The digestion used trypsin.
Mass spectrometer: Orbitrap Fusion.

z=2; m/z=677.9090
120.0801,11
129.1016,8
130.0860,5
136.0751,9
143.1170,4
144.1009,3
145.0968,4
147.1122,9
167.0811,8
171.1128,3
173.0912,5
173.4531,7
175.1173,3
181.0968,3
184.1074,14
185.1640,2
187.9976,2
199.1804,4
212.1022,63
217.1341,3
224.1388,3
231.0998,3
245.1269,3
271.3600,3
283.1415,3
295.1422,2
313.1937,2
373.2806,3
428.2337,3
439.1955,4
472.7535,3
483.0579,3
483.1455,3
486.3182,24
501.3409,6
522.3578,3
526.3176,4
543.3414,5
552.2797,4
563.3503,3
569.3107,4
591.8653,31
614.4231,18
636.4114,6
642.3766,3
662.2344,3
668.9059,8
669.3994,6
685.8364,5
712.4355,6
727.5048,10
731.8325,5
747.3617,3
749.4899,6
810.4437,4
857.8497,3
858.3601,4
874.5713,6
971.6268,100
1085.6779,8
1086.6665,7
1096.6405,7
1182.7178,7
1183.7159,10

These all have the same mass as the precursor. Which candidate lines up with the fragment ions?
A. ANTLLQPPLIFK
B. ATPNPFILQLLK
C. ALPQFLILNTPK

Option B. Ion matches (b and y): 1 for A, 13 for B and 1 for C.

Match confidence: very strong, 99%
Labelled peaks:
120.0801 immonium F
129.1016 y1-H2O
130.0860 y1-NH3
145.0968 a2
147.1122 y1
173.0912 b2
184.1074 int(PN-CO)
212.1022 int(PN)
217.1341 int(PF-CO)
245.1269 int(PF)
373.2806 y3
486.3182 y8(2+)
501.3409 y4
543.3414 y9(2+)
569.3107 int(PNPFI)
591.8653 y10(2+)
614.4231 y5
668.9059 prec-H2O(2+)
669.3994 prec-NH3(2+)
712.4355 int(PFILQL)
727.5048 y6
874.5713 y7
971.6268 y8
1085.6779 y9
1182.7178 y10
1183.7159 y10 M+1